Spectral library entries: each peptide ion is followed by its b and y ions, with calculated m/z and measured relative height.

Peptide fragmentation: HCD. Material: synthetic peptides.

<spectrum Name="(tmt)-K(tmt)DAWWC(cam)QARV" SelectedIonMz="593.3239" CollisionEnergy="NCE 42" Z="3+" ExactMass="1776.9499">
<mz_values>118.086 274.187 294.218 345.224 351.731 387.250 473.283 480.289 573.329 587.428 633.314 653.344 702.455 717.374 752.892 773.492 819.393 959.571 1005.472 1076.509 1191.536</mz_values>
<intensity_values>2 4 6 5 100 26 8 29 18 2 14 6 7 6 5 7 12 3 4 15 4</intensity_values>
<ann>"y1+" "y2+" "b1++" "y3+" "b2++" "b3++" "y4+" "b4++" "b5++" "b1+" "y5+" "b6++" "b2+" "b7++" "b8++" "b3+" "y6+" "b4+" "y7+" "y8+" "y9+"</ann>
</spectrum>

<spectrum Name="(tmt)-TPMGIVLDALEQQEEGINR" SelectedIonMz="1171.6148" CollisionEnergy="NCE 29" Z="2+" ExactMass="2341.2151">
<mz_values>175.119 289.162 331.218 459.267 559.311 588.310 616.333 729.417 828.485 941.569 973.470 1006.510 1056.596 1102.512 1127.633 1286.634 1369.760 1401.661 1514.745 1613.813 1783.918 1883.962</mz_values>
<intensity_values>24 7 100 25 12 10 10 29 30 20 19 23 54 9 17 65 20 26 28 25 11 8</intensity_values>
<ann>"y1+" "y2+" "b1+" "y4+" "b3+" "y5+" "b4+" "b5+" "b6+" "b7+" "y8+" "y18++" "b8+" "y9+" "b9+" "y11+" "b11+" "y12+" "y13+" "y14+" "y16+" "b15+"</ann>
</spectrum>

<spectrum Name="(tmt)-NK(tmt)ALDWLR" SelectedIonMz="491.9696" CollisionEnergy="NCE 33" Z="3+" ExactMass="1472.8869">
<mz_values>175.119 443.300 474.282 500.813 593.853 650.395</mz_values>
<intensity_values>22 4 30 100 22 9</intensity_values>
<ann>"y1+" "b4++" "y3+" "b5++" "b6++" "b7++"</ann>
</spectrum>

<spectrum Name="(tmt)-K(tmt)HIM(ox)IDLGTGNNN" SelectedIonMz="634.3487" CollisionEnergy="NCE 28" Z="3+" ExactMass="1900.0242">
<mz_values>133.061 247.104 294.218 361.147 362.747 418.168 419.289 492.807 519.216 549.349 606.862 663.404 691.915 742.439 770.950 827.971 884.993</mz_values>
<intensity_values>41 24 4 6 6 4 9 15 2 15 100 78 87 44 43 52 17</intensity_values>
<ann>"y1+" "y2+" "b1++" "y3+" "b2++" "y4+" "b3++" "b4++" "y5+" "b5++" "b6++" "b7++" "b8++" "b9++" "b10++" "b11++" "b12++"</ann>
</spectrum>

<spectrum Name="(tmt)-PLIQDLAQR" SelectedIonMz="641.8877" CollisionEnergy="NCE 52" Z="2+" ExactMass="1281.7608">
<mz_values>175.119 303.178 327.223 374.215 440.307 487.299 553.391 602.326 681.450 730.384 796.477 843.468</mz_values>
<intensity_values>100 11 9 10 95 50 32 4 8 2 33 1</intensity_values>
<ann>"y1+" "y2+" "b1+" "y3+" "b2+" "y4+" "b3+" "y5+" "b4+" "y6+" "b5+" "y7+"</ann>
</spectrum>

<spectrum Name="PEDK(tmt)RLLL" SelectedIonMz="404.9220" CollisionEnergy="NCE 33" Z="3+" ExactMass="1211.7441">
<mz_values>132.102 227.103 245.186 342.130 428.248 436.318 484.790 493.832 541.332 558.353</mz_values>
<intensity_values>7 3 3 1 11 37 6 37 5 100</intensity_values>
<ann>"y1+" "b2+" "y2+" "b3+" "b5++" "y5++" "b6++" "y6++" "b7++" "y7++"</ann>
</spectrum>

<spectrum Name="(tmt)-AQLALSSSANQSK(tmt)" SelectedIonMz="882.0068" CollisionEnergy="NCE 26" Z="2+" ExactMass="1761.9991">
<mz_values>301.207 376.276 429.266 463.308 542.350 591.366 613.387 705.409 726.471 731.907 776.446 813.503 863.478 900.535 950.510 987.567 1037.542 1058.604 1150.627 1172.647 1221.664 1300.706 1334.748 1387.738 1462.806</mz_values>
<intensity_values>57 43 73 45 79 19 100 28 82 4 22 39 26 12 36 9 63 8 35 7 34 9 16 7 13</intensity_values>
<ann>"b1+" "y1+" "b2+" "y2+" "b3+" "y3+" "b4+" "y4+" "b5+" "y12++" "y5+" "b6+" "y6+" "b7+" "y7+" "b8+" "y8+" "b9+" "y9+" "b10+" "y10+" "b11+" "y11+" "b12+" "y12+"</ann>
</spectrum>

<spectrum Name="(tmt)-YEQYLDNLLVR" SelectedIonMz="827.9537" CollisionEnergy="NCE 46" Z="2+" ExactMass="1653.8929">
<mz_values>175.119 274.187 387.271 393.234 500.355 522.276 614.398 650.335 729.425 813.398 842.509 926.482 1005.573 1041.509 1133.631 1155.552 1262.674</mz_values>
<intensity_values>100 14 11 46 9 63 63 93 4 48 3 9 3 35 3 15 2</intensity_values>
<ann>"y1+" "y2+" "y3+" "b1+" "y4+" "b2+" "y5+" "b3+" "y6+" "b4+" "y7+" "b5+" "y8+" "b6+" "y9+" "b7+" "y10+"</ann>
</spectrum>